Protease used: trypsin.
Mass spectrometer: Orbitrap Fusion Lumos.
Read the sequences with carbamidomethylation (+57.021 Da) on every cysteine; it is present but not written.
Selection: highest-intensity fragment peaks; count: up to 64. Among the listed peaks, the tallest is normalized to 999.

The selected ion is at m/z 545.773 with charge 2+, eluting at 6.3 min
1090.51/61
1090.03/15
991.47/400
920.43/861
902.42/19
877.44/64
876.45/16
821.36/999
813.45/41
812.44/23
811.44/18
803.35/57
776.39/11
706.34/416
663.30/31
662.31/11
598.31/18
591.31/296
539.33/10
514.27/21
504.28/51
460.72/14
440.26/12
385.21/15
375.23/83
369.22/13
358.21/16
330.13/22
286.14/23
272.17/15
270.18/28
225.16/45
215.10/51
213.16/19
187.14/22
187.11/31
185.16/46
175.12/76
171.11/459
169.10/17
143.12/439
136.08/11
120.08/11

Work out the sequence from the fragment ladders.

The precursor is at m/z 545.773, its charge is 2+, and its neutral mass is 1089.531 Da.

We read the y series from the C-terminus, starting from water plus a proton (19.018):
y1 175.12: +156.10 = R
y3 375.23: +200.11 = a gap (could be L/I + S, or T + V, in either order)
y4 504.28: +129.05 = E
y5 591.31: +87.03 = S
y6 706.34: +115.03 = D
y7 821.36: +115.02 = D
y8 920.43: +99.07 = V
y9 991.47: +71.04 = A
The whole peptide (MH+) lies 99.07 above the last y ion, matching V

b-ion series, N-terminus onward, starting at 1.007 (a proton):
b2 171.11: +170.10 = a gap (could be A + V, or G + L/I, in either order)
b3 270.18: +99.07 = V
b4 385.21: +115.03 = D

From these steps alone: VAVDDSE<gap 200.11>R.

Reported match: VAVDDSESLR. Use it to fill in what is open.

The gap of 200.11 is SL, calculated 200.116.
Calculated mass 1089.530 Da; observed 1089.531 Da.

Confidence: 0.99
Marked peaks: 175.12 y1 | 375.23 y3 | 504.28 y4 | 591.31 y5 | 706.34 y6 | 821.36 y7 | 920.43 y8 | 460.72 y8++ | 991.47 y9 | 171.11 b2 | 270.18 b3 | 385.21 b4 | 358.21 y3-NH3 | 902.42 y8-H2O | 143.12 a2 | 187.11 internal-VD-CO | 215.10 internal-VD | 286.14 internal-AVD | 330.13 internal-VDD